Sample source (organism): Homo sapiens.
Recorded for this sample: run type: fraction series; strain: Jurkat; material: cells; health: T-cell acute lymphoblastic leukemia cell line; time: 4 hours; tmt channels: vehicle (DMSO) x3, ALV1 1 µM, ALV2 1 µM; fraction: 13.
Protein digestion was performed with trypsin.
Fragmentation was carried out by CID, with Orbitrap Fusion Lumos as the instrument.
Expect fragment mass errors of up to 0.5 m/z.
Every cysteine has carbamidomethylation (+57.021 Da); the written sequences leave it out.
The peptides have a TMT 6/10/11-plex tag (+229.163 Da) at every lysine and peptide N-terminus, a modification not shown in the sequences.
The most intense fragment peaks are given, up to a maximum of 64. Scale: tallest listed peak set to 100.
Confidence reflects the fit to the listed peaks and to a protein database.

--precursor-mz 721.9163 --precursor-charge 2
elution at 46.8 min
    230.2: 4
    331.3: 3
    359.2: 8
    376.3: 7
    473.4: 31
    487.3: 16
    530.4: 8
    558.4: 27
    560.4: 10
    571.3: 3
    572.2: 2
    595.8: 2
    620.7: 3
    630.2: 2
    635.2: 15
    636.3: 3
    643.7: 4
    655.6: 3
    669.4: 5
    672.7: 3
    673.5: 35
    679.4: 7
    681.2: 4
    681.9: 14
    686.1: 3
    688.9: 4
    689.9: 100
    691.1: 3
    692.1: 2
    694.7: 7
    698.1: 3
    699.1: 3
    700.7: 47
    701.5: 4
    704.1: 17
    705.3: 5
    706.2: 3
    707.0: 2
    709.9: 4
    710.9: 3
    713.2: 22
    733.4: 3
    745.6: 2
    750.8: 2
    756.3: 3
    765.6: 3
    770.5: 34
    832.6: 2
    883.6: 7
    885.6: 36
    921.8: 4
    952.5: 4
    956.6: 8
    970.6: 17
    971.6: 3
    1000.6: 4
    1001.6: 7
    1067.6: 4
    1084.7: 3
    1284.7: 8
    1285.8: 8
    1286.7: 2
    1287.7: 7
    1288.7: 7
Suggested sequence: EQAPDISPK, near certain
Modified residues: only the fixed ones | Elemental formula: C58[13C]8H109N13[15N]2O20 | Calculated monoisotopic mass: 1441.8182 Da | Precursor error: -0.1 ppm | Share of listed intensity explained: 43% | Cleavages seen: 7 of 8 | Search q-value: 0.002 | Protein: Probable helicase senataxin (SETX, Q7Z333) | Protein positions: 941-949 | Measured neutral mass: 1441.818 Da
What each peak is: y6 at 885.6, y4 at 673.5, b5 at 770.5, y2 at 473.4, b3 at 558.4, parent-H2O 2+ at 713.2, b7 at 970.6, b2 at 487.3, y3 at 560.4, a3 at 530.4, y7 at 956.6, b6 at 883.6, y1 at 376.3, b7-H2O at 952.5, y8 at 1084.7, a1 at 331.3, b7 isotope at 971.6